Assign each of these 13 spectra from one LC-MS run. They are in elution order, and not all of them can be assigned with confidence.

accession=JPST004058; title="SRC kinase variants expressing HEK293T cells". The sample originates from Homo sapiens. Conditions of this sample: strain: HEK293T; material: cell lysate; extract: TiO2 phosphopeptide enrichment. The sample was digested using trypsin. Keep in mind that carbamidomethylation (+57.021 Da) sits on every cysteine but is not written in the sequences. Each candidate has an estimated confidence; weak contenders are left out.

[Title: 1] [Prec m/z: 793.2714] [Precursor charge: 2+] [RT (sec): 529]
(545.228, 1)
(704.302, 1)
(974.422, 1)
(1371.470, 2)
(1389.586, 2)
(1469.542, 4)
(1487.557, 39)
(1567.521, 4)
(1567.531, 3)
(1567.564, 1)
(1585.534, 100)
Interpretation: (+42.01)-GDS(+79.97)DDEY(+79.97)DRRR (0.90)
Calculated mass: 1584.5243 Da | Error: +2.5 ppm | Protein match: Serrate RNA effector molecule homolog (SRRT, Q9BXP5) | Position in protein: 2-12 | Organism: Homo sapiens | Residues the ladder does not order: G1-D2, S3-D4, E6-R11
Ions assigned: 974.422 -> y6; 545.228 -> y7++ +D; 1371.470 -> y9 +S(+79.97)D; 1585.534 -> p

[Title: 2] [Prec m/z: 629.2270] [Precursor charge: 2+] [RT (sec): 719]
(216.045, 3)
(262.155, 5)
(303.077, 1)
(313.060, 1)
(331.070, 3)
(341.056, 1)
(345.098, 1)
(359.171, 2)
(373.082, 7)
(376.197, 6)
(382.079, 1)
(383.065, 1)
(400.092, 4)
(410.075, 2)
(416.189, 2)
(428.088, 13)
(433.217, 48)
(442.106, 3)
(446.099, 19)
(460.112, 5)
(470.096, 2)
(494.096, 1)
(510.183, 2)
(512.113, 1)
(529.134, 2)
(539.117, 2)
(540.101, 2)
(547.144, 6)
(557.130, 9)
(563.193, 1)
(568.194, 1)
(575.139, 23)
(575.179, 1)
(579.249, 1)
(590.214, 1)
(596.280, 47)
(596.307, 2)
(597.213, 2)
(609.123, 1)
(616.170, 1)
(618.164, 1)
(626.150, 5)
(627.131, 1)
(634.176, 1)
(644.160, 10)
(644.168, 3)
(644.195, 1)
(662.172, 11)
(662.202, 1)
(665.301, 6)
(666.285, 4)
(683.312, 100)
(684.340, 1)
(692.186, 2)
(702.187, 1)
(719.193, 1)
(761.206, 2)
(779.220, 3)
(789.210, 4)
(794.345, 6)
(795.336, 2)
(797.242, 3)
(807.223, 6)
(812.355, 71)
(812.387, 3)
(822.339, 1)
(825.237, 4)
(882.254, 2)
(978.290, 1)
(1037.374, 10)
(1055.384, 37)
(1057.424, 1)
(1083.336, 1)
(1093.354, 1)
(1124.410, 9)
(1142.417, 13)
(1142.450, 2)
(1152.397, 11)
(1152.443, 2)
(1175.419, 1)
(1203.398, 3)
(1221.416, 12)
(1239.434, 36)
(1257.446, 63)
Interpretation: DSY(+79.97)ESYGNSR (0.99)
Calculated mass: 1256.4347 Da | Error: +3.8 ppm | Residues the ladder does not order: none
Ions assigned: 262.155 -> y2 +SR; 376.197 -> y3 +N; 433.217 -> y4 +G; 596.280 -> y5 +Y; 683.312 -> y6 +S; 812.355 -> y7 +E; 1055.384 -> y8 +Y(+79.97); 1142.417 -> y9 +S; 446.099 -> b3 +DSY(+79.97); 575.139 -> b4 +E; 662.172 -> b5 +S; 825.237 -> b6 +Y; 882.254 -> b7 +G; 1083.336 -> b9 +NS; 359.171 -> y3-NH3; 416.189 -> y4-NH3; 579.249 -> y5-NH3; 665.301 -> y6-H2O; 666.285 -> y6-NH3; 794.345 -> y7-H2O; 795.336 -> y7-NH3; 1037.374 -> y8-H2O; 1124.410 -> y9-H2O; 563.193 -> y9-NH3++; 428.088 -> b3-H2O; 557.130 -> b4-H2O; 644.160 -> b5-H2O; 807.223 -> b6-H2O; 978.290 -> b8-H2O; 547.144 -> a4; 634.176 -> a5; 797.242 -> a6; 1257.446 -> p; 303.077 -> SY(+79.97)-CO internal; 313.060 -> SY(+79.97)-H2O internal; 331.070 -> SY(+79.97) internal; 373.082 -> Y(+79.97)E internal; 460.112 -> SY(+79.97)E internal

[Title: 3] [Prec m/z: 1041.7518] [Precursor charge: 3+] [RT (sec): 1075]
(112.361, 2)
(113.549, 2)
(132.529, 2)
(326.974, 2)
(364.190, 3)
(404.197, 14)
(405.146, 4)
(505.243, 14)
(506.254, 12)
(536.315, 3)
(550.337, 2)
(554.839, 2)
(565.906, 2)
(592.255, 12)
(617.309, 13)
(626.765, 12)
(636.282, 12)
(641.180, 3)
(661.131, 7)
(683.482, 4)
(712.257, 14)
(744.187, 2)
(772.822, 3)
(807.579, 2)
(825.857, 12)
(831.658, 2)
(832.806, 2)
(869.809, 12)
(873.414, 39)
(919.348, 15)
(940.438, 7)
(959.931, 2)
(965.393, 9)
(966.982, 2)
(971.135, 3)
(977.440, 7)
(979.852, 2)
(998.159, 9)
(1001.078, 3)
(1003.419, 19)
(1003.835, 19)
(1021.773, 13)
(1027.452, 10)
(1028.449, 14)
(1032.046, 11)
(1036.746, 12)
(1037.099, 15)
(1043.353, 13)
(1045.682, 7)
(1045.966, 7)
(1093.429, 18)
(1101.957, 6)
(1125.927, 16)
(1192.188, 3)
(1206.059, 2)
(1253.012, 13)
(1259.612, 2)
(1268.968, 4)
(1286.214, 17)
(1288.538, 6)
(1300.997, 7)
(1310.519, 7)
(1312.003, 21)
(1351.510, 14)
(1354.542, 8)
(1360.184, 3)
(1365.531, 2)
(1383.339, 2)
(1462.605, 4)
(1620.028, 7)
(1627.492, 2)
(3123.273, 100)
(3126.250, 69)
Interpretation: HSSNSSSGPVSSSSATQSSSSDVDS(+79.97)DATPCK (0.20); alternatively HSSNSSSGPVSSSSATQSS(+79.97)SSDVDSDATPCK (0.10); alternatively HSSNSSSGPVSSSSATQS(+79.97)SSSDVDSDATPCK (0.10); alternatively HSSNSSSGPVSSSSATQSSS(+79.97)SDVDSDATPCK (0.10)
The fragments leave the site open.
Ions assigned (first sequence): 404.197 -> y3 +PCK; 505.243 -> y4 +T; 1027.452 -> b11; 1288.538 -> b14 +SSS; 592.255 -> b13-H2O++; 1300.997 -> b27-H2O++; 1351.510 -> b28-H2O++

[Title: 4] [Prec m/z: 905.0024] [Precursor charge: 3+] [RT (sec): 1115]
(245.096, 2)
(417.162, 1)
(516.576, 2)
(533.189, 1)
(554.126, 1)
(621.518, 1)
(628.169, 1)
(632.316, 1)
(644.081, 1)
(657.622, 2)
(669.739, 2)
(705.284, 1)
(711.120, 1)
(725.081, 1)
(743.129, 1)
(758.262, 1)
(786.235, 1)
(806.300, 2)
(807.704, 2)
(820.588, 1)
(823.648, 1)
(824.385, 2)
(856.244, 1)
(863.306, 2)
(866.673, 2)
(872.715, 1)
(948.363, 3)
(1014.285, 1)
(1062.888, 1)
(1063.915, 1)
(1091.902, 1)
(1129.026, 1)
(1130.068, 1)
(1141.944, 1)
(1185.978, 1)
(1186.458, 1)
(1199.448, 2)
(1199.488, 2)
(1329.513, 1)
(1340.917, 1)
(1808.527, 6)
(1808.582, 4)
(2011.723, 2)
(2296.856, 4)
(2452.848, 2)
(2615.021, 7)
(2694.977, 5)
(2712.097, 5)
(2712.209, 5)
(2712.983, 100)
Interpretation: DEATDGGGDNKEGEDS(+79.97)SVIHY(+79.97)DDK (0.40); alternatively DEATDGGGDNKEGEDSS(+79.97)VIHY(+79.97)DDK (0.35); alternatively DEATDGGGDNKEGEDS(+79.97)S(+79.97)VIHYDDK (0.10)
The fragments leave the site open.
Protein match: Chromodomain-helicase-DNA-binding protein 4 (CHD4, Q14839) | Position in protein: 1229-1252 | Organism: Homo sapiens
Ions assigned (first sequence): 669.739 -> y10++; 948.363 -> y15++; 1062.888 -> y18++ +GGD; 2296.856 -> y20 +DG; 1199.448 -> y21++ +T; 823.648 -> y22+++ +A; 417.162 -> b4; 1185.978 -> y22-H3PO4++; 2712.983 -> p

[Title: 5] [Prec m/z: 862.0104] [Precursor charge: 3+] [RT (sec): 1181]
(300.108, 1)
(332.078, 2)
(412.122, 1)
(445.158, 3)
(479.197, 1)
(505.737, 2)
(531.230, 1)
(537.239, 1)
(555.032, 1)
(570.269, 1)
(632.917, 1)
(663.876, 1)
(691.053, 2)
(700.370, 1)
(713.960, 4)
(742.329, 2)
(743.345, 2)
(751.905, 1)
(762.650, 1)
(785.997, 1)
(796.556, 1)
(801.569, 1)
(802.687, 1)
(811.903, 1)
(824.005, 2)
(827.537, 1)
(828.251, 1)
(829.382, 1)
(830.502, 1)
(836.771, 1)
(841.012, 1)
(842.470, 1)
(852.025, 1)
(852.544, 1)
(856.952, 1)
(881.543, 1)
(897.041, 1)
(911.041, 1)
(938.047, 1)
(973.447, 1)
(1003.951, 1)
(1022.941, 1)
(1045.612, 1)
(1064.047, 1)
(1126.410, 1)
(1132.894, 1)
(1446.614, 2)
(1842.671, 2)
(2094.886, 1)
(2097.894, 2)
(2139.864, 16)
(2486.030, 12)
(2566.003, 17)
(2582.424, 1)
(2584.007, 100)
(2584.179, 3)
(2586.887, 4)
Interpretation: EGEEPTVY(+79.97)SDEEEPKDES(+79.97)ARK (0.45); alternatively EGEEPTVYS(+79.97)DEEEPKDES(+79.97)ARK (0.10)
The fragments leave the site open.
Ions assigned (first sequence): 505.737 -> y8++; 570.269 -> y9++ +E; 1842.671 -> y14; 2139.864 -> y17 +PTV; 445.158 -> b4; 742.329 -> b7 +PTV; 1132.894 -> b19-NH3++; 2584.007 -> p

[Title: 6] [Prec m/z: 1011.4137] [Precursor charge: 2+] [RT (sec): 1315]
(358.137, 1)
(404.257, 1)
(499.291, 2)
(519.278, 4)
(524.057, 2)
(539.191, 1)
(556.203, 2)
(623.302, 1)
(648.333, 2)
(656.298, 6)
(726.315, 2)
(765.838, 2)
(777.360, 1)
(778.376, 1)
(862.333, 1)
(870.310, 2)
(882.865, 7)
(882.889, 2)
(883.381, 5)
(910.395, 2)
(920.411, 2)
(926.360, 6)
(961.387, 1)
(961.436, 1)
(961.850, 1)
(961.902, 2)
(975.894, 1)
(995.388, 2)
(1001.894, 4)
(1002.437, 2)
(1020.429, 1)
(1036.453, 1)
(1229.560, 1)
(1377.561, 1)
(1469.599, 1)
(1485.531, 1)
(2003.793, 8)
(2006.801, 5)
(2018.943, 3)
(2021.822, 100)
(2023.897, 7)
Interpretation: AVQNENSY(+79.97)QMEEDGSLK (0.80); alternatively AVQNENS(+79.97)YQMEEDGSLK (0.05)
The fragments leave the site open.
Protein match: Sentrin-specific protease 5 (SENP5, Q96HI0) | Position in protein: 433-449 | Organism: Homo sapiens
Ions assigned (first sequence): 404.257 -> y4; 519.278 -> y5 +D; 777.360 -> y7 +EE; 1036.453 -> y9 +QM; 862.333 -> y14++; 926.360 -> y15++ +Q; 975.894 -> y16++ +V; 656.298 -> b6; 726.315 -> b7-NH3; 1485.531 -> b12-H2O; 2021.822 -> p

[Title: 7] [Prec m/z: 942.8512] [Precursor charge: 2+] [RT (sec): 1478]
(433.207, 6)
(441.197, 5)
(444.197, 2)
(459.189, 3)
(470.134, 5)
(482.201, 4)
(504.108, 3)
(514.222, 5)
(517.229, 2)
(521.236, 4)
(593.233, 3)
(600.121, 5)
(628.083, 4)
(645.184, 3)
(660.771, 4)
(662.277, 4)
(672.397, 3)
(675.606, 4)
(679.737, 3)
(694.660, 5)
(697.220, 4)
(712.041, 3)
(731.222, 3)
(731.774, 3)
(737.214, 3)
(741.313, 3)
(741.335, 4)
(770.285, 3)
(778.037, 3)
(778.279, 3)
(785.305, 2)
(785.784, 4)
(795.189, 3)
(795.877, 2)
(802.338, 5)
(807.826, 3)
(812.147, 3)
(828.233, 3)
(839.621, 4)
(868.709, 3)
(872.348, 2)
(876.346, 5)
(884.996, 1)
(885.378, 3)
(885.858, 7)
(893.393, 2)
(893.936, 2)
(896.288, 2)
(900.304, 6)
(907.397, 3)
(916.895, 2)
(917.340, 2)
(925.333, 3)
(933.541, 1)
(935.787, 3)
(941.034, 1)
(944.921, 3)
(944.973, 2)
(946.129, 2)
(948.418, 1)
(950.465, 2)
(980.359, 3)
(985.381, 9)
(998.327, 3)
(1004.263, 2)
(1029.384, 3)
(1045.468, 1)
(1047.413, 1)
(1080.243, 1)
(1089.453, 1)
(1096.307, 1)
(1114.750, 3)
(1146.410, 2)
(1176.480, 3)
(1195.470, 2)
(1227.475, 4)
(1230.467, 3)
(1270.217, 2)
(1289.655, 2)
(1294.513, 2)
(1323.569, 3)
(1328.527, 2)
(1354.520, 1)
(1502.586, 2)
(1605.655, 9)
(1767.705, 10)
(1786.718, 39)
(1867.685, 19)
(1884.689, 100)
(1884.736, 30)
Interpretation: NST(+79.97)SSTNQNMFCEER (0.30); alternatively NS(+79.97)TSSTNQNMFCEER (0.20); alternatively NSTS(+79.97)STNQNMFCEER (0.20); alternatively NSTSS(+79.97)TNQNMFCEER (0.15)
The fragments leave the site open.
Protein match: GATOR1 complex protein DEPDC5 (DEPDC5, O75140) | Position in protein: 1529-1543 | Organism: Homo sapiens
Ions assigned (first sequence): 433.207 -> y3 +EER; 593.233 -> y4 +C; 985.381 -> y7 +NMF; 1227.475 -> y9 +NQ; 1328.527 -> y10 +T; 1502.586 -> y12 +SS; 470.134 -> b4; 900.304 -> b8; 459.189 -> b5-H3PO4; 802.338 -> b8-H3PO4; 1047.413 -> b10-H3PO4; 1354.520 -> b12-H3PO4; 1884.689 -> p

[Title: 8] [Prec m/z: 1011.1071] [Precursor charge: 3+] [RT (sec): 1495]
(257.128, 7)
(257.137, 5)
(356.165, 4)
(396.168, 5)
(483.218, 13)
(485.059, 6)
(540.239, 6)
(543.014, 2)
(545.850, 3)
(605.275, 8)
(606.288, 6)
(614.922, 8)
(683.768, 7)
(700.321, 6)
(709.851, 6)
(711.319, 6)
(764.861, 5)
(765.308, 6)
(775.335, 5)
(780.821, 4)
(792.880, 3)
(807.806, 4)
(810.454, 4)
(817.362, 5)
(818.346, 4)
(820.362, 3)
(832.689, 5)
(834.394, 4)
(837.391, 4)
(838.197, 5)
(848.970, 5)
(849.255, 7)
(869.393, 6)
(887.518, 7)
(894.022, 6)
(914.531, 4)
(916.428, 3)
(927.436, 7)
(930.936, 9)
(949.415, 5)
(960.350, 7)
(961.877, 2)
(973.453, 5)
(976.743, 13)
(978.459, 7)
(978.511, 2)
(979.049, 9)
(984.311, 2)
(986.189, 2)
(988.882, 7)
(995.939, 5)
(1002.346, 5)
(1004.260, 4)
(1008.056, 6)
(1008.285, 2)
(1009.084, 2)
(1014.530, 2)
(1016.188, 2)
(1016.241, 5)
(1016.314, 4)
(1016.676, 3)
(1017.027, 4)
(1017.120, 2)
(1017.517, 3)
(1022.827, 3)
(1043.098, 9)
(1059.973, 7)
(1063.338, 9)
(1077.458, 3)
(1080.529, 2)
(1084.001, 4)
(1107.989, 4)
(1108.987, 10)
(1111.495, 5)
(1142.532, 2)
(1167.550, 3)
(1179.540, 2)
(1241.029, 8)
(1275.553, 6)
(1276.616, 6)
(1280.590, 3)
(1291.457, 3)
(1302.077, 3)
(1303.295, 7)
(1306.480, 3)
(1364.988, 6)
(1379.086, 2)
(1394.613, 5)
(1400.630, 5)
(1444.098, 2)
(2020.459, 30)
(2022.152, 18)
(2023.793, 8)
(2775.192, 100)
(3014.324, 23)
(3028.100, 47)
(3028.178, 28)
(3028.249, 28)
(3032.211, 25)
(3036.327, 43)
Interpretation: GGAAPEGPNEAEVTS(+79.97)GKPEQEVPDAEEEK (0.75); alternatively GGAAPEGPNEAEVT(+79.97)SGKPEQEVPDAEEEK (0.15)
The fragments leave the site open.
Protein match: Nuclear autoantigenic sperm protein (NASP, P49321) | Position in protein: 215-243 | Organism: Homo sapiens
Ions assigned (first sequence): 605.275 -> y5; 817.362 -> y7 +PD; 916.428 -> y8 +V; 700.321 -> y12++; 792.880 -> y14++ +GK; 2775.192 -> y25; 949.415 -> y26+++ +A; 257.128 -> b4; 483.218 -> b6 +PE; 540.239 -> b7 +G; 1179.540 -> b13; 1280.590 -> b14 +T; 1107.989 -> b22++; 927.436 -> y17-H3PO4++; 1379.086 -> y25-H2O++; 1241.029 -> b25-NH3++; 978.459 -> p-H3PO4+++

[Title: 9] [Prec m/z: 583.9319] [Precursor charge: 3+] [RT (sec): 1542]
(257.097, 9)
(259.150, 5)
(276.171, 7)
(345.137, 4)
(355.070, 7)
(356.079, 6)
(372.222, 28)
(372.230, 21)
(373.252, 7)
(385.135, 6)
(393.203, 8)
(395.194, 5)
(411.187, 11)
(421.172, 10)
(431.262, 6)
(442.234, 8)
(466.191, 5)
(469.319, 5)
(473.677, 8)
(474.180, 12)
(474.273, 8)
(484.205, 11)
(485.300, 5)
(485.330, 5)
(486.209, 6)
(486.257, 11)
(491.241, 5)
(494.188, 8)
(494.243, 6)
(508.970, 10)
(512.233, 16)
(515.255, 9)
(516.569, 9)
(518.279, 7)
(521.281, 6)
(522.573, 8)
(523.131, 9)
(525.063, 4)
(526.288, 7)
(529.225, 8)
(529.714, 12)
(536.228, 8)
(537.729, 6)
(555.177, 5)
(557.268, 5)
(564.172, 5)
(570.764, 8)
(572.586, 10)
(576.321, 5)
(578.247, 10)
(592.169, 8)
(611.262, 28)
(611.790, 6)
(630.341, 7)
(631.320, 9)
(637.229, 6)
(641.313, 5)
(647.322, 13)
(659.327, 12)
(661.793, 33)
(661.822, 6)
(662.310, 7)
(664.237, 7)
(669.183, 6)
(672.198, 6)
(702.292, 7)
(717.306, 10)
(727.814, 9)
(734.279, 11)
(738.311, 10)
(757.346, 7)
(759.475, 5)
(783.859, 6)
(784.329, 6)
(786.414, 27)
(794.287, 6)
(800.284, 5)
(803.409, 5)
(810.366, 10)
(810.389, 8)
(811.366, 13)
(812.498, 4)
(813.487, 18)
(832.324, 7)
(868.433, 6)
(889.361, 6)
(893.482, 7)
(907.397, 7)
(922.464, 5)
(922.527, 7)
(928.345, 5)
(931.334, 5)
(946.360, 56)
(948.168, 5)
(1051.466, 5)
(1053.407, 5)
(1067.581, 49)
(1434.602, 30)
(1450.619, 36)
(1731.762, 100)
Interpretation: QGLETFKPDY(+79.97)SEQK (0.99)
Calculated mass: 1748.7658 Da | Error: +4.6 ppm | Protein match: FMR1-interacting protein NUFIP2 (NUFIP2, Q7Z417) | Position in protein: 256-269 | Organism: Homo sapiens | Residues the ladder does not order: G2-E4, P8-D9, S11-E12, Q13-K14
Ions assigned: 491.241 -> y4; 734.279 -> y5 +Y(+79.97); 946.360 -> y7 +PD; 473.677 -> y7++; 537.729 -> y8++ +K; 611.262 -> y9++ +F; 661.793 -> y10++ +T; 811.366 -> y13++ +GLE; 738.311 -> b12++; 928.345 -> y7-H2O; 529.225 -> y8-NH3++; 1434.602 -> y11-NH3; 717.306 -> y11-H2O++; 411.187 -> b4-NH3; 512.233 -> b5-NH3; 786.414 -> b7-H2O; 442.234 -> b8-H2O++; 578.247 -> p-NH3+++; 474.273 -> TFKP internal; 672.198 -> PDY(+79.97)SE internal

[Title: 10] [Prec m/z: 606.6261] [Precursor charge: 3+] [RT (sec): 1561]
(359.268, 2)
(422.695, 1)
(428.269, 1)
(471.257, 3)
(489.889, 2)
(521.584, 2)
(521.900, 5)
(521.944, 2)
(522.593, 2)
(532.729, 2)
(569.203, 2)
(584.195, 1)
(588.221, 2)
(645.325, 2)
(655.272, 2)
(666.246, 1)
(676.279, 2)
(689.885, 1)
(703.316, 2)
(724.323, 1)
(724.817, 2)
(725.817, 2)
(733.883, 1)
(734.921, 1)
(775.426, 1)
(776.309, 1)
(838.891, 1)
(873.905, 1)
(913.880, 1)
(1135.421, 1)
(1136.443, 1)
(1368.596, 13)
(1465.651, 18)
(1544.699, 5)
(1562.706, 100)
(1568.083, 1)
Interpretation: AAIPPPVY(+79.97)EEQDRPR (0.90)
Calculated mass: 1816.8509 Da | Error: +3.1 ppm | Protein match: Splicing factor 45 (RBM17, Q96I25) | Position in protein: 207-221 | Organism: Homo sapiens | Residues the ladder does not order: A2-I3, P6-D12, R13-R15
Ions assigned: 428.269 -> y3 +RPR; 1368.596 -> y10; 1465.651 -> y11 +P; 1562.706 -> y12 +P; 873.905 -> y14++ +AI; 676.279 -> y10-NH3++; 724.323 -> y11-H2O++; 724.817 -> y11-NH3++; 1544.699 -> y12-H2O; 569.203 -> PVY(+79.97)E internal

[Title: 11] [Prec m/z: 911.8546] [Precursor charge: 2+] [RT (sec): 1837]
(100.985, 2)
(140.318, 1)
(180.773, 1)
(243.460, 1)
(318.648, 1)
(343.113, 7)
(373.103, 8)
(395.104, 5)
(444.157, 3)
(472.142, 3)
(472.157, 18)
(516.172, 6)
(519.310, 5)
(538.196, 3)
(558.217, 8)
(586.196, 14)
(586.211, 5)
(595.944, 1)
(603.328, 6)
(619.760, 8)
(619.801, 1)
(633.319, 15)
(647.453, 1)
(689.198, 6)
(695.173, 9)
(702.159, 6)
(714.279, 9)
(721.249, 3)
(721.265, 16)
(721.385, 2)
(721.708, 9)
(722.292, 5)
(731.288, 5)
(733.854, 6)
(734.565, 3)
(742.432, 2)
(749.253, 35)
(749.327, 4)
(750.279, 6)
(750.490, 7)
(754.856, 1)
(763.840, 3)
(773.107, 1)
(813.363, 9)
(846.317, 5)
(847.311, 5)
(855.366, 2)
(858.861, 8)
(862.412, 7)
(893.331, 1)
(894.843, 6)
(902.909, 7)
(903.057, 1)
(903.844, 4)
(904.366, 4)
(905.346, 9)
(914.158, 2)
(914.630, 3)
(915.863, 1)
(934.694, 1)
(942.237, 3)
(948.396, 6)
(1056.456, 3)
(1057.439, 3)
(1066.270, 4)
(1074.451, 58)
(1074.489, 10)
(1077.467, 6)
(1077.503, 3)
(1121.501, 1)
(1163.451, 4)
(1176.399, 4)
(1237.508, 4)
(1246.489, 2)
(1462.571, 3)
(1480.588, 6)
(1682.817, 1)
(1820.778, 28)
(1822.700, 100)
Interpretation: VY(+79.97)ENYPTY(+79.97)DLTER (0.99)
Calculated mass: 1821.6900 Da | Error: +2.6 ppm | Protein match: Protein DEK (DEK, P35659) | Position in protein: 350-362 | Organism: Homo sapiens | Residues the ladder does not order: V1-Y2, T7-Y8, D9-R13
Ions assigned: 633.319 -> y5; 1074.451 -> y8 +PTY(+79.97); 1237.508 -> y9 +Y; 1480.588 -> y11 +EN; 472.142 -> b3 +VY(+79.97)E; 586.196 -> b4 +N; 749.253 -> b5 +Y; 846.317 -> b6 +P; 1056.456 -> y8-H2O; 1057.439 -> y8-NH3; 1462.571 -> y11-H2O; 444.157 -> a3; 1822.700 -> p

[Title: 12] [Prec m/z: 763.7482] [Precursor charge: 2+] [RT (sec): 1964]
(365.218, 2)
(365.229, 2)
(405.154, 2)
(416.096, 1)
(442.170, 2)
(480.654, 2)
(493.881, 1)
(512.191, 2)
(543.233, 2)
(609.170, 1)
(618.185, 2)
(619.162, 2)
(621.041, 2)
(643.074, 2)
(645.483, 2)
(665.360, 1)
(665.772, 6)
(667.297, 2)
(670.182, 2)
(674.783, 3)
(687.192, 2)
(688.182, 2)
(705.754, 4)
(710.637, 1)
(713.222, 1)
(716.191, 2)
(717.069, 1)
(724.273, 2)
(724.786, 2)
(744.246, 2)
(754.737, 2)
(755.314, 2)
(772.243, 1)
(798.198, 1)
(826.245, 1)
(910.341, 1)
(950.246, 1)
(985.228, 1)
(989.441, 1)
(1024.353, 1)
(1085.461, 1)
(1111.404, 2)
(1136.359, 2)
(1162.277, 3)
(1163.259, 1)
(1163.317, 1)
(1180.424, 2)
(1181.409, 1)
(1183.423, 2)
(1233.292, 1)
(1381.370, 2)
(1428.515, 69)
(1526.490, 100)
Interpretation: (-17.03)-QHS(+79.97)SDS(+79.97)FDDAFK (0.75); alternatively (-17.03)-QHSS(+79.97)DS(+79.97)FDDAFK (0.05); alternatively (-17.03)-QHS(+79.97)S(+79.97)DSFDDAFK (0.05)
The fragments leave the site open.
Protein match: Cap-specific mRNA (nucleoside-2'-O-)-methyltransferase 1 (CMTR1, Q8N1G2) | Position in protein: 61-72 | Organism: Homo sapiens
Ions assigned (first sequence): 365.218 -> y3 +AFK; 1024.353 -> y8; 1111.404 -> y9 +S; 416.096 -> b3 +(-17.03)-QHS(+79.97); 1162.277 -> b9; 1233.292 -> b10 +A; 1180.424 -> y10-H3PO4; 405.154 -> b4-H3PO4; 754.737 -> p-H2O++; 1526.490 -> p

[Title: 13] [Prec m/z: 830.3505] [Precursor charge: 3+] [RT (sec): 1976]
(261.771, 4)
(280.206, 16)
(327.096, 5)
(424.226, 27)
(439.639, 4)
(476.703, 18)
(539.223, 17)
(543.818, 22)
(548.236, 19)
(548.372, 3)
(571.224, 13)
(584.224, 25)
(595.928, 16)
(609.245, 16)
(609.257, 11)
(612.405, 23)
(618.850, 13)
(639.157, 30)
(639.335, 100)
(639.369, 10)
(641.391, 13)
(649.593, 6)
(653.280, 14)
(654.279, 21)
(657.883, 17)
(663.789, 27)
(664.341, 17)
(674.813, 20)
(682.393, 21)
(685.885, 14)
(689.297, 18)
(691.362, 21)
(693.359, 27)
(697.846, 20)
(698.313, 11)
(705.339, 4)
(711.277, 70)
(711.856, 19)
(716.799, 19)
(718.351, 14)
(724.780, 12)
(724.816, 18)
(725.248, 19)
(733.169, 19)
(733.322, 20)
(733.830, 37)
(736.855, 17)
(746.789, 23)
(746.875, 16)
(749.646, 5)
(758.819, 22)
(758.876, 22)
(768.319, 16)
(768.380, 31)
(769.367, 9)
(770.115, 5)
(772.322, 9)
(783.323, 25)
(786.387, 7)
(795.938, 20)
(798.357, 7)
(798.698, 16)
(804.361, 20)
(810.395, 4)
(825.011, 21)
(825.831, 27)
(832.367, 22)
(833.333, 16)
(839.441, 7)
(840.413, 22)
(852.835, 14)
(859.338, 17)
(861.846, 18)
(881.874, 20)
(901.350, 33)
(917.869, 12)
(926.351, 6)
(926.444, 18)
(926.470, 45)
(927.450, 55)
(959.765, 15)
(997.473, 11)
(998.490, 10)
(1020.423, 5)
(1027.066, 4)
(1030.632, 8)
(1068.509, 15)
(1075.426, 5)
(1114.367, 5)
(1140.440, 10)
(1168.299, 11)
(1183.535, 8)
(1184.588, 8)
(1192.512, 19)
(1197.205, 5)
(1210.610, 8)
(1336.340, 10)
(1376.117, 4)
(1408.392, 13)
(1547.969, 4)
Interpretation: TATCHSSSS(+79.97)PPIDAASAEPYGFR (0.40); alternatively TATCHSSS(+79.97)SPPIDAASAEPYGFR (0.20); alternatively T(+79.97)ATCHSSSSPPIDAASAEPYGFR (0.10); alternatively TATCHS(+79.97)SSSPPIDAASAEPYGFR (0.10)
The fragments leave the site open.
Ions assigned (first sequence): 639.335 -> y5; 768.380 -> y6 +E; 926.444 -> y8 +SA; 997.473 -> y9 +A; 1068.509 -> y10 +A; 1183.535 -> y11 +D; 571.224 -> b5; 711.277 -> b13++; 746.789 -> b14++ +A; 825.831 -> b16++ +AS; 736.855 -> y14-H2O++; 901.350 -> b9-H3PO4; 548.236 -> b11-H3PO4++; 733.322 -> b15-H3PO4++; 1075.426 -> b21-H2O++